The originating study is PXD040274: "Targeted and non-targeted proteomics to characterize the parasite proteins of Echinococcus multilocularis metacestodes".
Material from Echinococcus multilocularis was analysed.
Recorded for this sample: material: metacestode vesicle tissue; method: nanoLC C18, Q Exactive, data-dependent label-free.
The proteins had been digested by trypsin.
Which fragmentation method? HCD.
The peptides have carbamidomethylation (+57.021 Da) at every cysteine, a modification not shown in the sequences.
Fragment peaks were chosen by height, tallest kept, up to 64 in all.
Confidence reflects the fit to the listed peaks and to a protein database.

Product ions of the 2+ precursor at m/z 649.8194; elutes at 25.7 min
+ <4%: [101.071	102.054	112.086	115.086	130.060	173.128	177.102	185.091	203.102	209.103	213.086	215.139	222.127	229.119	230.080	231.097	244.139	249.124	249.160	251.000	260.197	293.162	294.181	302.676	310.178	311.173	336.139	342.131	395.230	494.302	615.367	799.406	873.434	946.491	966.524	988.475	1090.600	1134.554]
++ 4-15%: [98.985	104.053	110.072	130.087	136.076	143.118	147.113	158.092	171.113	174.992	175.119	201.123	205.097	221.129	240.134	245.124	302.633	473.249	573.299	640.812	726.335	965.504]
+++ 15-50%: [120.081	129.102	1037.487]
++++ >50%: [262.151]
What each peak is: 175.119 (y1), 262.151 (y2), 573.299 (y5), 205.097 (b2), 336.139 (b3), 726.335 (b6), 1037.487 (b9), 158.092 (y1-NH3), 244.139 (y2-H2O), 245.124 (y2-NH3), 799.406 (y7-NH3), 473.249 (y8-H2O²⁺), 177.102 (a2), 640.812 (parent-H2O²⁺), 104.053 (immonium M), 112.086 (immonium R-NH3), 120.081 (immonium F)
Peptide matches:
1) FGMFSRPVDSR (almost certain, 98%)
Monoisotopic mass: 1297.6237 Da
Backbone bonds with an ion: 5 of 10
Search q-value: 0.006
Organism: Echinococcus multilocularis
Neutral mass: 1297.624 Da
Order taken from the database: F1-G2, F4-R6, P7-D9